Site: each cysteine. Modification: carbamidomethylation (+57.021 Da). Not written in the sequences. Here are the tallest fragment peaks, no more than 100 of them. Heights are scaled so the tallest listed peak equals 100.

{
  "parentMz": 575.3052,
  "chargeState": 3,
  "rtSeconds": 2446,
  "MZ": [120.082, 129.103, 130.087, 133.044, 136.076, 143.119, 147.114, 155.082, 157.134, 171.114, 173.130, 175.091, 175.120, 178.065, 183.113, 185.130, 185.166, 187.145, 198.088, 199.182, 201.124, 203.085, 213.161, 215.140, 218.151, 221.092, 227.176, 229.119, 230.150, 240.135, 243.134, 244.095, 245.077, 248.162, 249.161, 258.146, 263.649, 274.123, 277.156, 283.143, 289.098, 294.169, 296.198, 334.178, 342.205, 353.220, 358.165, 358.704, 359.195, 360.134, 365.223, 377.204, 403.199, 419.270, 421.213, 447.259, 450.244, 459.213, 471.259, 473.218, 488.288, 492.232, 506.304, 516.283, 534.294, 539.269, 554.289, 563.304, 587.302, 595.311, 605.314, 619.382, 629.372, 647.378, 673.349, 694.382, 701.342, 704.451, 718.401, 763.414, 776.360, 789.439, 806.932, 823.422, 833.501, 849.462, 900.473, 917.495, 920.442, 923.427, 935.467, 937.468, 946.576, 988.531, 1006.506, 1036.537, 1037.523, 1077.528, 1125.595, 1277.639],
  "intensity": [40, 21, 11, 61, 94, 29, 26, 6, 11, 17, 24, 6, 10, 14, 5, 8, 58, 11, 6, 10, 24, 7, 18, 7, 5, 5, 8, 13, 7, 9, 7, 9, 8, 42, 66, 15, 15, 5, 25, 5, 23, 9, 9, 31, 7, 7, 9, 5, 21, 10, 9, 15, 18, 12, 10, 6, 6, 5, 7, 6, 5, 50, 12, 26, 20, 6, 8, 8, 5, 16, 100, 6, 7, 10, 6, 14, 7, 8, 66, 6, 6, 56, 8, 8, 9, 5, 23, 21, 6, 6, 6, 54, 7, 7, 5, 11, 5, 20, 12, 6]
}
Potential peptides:
* LYGISLCQAILDETK (very strong, 99%)
Molecular formula: C76H126N18O25S | Theoretical neutral mass: 1722.8862 Da | Mass error: +4.4 ppm | Share of listed intensity explained: 68% | Cleavages seen: 13 of 14 | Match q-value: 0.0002 | Residues the ladder does not order: L1-Y2
Assigned peaks: y1-H2O = 129.10, y1-NH3 = 130.09, imm C(cam) = 133.04, imm Y = 136.08, internal GI-CO = 143.12, y1 = 147.11, internal AI-CO = 157.13, internal GI = 171.11, internal IS-CO = 173.13, internal IS-H2O = 183.11, internal AI = 185.13, internal IL-CO = 199.18, internal IS = 201.12, internal YG = 221.09, internal IL = 227.18, internal LD = 229.12, y2-H2O = 230.15, internal GIS-H2O = 240.14, internal DE = 245.08, y2 = 248.16, a2 = 249.16, internal GIS = 258.15, internal LC = 274.12, b2 = 277.16, internal CQ = 289.10, b3 = 334.18, internal ILD = 342.21, internal LDE = 358.17, y3-H2O = 359.20, internal CQA = 360.13, y3 = 377.20, a4 = 419.27, b4 = 447.26, y8-H2O(2+) = 450.24, internal LDET = 459.21, internal LCQA = 473.22, y4 = 492.23, b5-H2O = 516.28, b5 = 534.29, y9(2+) = 539.27, y5-H2O = 587.30, y5 = 605.31, a6 = 619.38, b6-H2O = 629.37, b6 = 647.38, y6 = 718.40, y7 = 789.44, y8-NH3 = 900.47, y8 = 917.50, b8 = 935.47, b9 = 1006.51, y9 = 1077.53, y11 = 1277.64

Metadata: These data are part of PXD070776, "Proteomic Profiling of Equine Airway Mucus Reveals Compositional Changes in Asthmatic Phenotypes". The sample was sourced from Equus caballus. Recorded for this sample: material: airway mucus from bronchoalveolar lavage fluid; extract: Alcian Blue precipitated mucus pellet, FASP tryptic digest. The proteins had been digested by trypsin. For these measurements the instrument was Q Exactive HF and fragmentation was done by HCD.